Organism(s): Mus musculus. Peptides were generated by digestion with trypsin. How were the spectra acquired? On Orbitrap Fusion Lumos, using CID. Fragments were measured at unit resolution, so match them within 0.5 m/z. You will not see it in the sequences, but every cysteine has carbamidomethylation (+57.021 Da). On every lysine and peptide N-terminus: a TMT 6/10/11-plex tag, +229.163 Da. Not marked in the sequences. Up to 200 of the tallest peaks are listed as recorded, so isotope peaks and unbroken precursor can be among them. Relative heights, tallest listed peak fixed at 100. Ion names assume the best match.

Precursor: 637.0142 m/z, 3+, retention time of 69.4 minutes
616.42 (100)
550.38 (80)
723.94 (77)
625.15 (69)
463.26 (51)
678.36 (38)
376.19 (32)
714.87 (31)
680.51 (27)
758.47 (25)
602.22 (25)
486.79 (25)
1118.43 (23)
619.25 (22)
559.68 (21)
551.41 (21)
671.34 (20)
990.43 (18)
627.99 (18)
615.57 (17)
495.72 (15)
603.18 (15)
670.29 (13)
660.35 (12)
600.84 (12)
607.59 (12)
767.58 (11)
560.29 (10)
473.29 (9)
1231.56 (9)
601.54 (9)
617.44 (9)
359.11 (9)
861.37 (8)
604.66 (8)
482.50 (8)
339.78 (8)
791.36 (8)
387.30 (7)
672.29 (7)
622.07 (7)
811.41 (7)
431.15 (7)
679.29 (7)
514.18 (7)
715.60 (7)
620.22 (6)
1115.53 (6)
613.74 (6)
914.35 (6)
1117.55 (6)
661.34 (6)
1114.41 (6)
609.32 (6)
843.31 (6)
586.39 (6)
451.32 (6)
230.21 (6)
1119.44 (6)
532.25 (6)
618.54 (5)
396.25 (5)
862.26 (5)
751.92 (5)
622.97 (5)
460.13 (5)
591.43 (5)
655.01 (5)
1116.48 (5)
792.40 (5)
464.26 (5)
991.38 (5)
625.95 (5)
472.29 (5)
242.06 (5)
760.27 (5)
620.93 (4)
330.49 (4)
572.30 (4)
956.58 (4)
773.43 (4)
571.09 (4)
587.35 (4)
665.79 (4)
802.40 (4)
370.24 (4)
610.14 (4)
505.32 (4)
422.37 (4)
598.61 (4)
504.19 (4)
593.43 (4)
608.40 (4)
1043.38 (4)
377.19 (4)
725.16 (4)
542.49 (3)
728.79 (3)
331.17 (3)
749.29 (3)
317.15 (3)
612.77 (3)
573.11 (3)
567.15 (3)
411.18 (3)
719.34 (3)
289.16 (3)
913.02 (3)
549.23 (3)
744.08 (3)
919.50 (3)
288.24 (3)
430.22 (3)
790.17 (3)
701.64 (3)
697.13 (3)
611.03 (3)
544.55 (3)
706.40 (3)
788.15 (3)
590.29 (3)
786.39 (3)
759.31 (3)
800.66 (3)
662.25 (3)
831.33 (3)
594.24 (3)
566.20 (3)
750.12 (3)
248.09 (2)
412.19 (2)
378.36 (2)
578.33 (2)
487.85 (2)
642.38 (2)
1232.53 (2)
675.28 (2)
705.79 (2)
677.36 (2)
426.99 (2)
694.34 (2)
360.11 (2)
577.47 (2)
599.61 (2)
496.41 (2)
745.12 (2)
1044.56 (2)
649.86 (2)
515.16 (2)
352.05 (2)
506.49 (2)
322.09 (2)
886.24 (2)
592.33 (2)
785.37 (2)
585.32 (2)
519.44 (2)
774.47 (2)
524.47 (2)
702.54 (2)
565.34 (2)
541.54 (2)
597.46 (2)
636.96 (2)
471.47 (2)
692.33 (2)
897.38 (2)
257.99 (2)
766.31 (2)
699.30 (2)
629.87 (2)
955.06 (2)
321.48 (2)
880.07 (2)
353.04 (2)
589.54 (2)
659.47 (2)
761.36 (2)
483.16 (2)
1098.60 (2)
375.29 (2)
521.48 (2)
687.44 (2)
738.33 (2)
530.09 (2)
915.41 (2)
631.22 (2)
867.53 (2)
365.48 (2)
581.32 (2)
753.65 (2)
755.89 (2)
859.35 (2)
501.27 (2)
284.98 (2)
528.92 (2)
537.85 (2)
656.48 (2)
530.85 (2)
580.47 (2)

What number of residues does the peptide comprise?
The peptide is 13 residues long.

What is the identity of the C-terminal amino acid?
That is lysine (K).

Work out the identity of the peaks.
- 376.19: y_1 +K
- 463.26: y_2 +S
- 550.38: y_3 +S
- 678.36: y_4 +Q
- 791.36: y_5 +L
- 919.50: y_6 +Q
- 359.11: b_1 +E
- 472.29: b_2 +I
- 760.27: b_5 +SSN
- 861.37: b_6 +T
- 990.43: b_7 +E
- 495.72: b_7++
- 1118.43: b_8 +Q
- 559.68: b_8++
- 1231.56: b_9 +L
- 616.42: b_9++
- 680.51: b_10++ +Q
- 723.94: b_11++ +S
- 767.58: b_12++ +S
- 660.35: y_4-H2O
- 486.79: b_7-H2O++
- 671.34: b_10-H2O++
- 714.87: b_11-H2O++
- 758.47: b_12-H2O++
- 360.11: b_1 isotope
- 377.19: y_1 isotope
- 464.26: y_2 isotope
- 551.41: y_3 isotope
- 679.29: y_4 isotope
- 761.36: b_5 isotope
- 792.40: y_5 isotope
- 862.26: b_6 isotope
- 991.38: b_7 isotope
- 1119.44: b_8 isotope
- 1232.53: b_9 isotope

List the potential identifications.
EISSNTEQLQSSK [0.99]

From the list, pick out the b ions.
b1, b2, b5, b6, b7, b8, b9, b10, b11 and b12.

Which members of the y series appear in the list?
y1, y2, y3, y4, y5 and y6.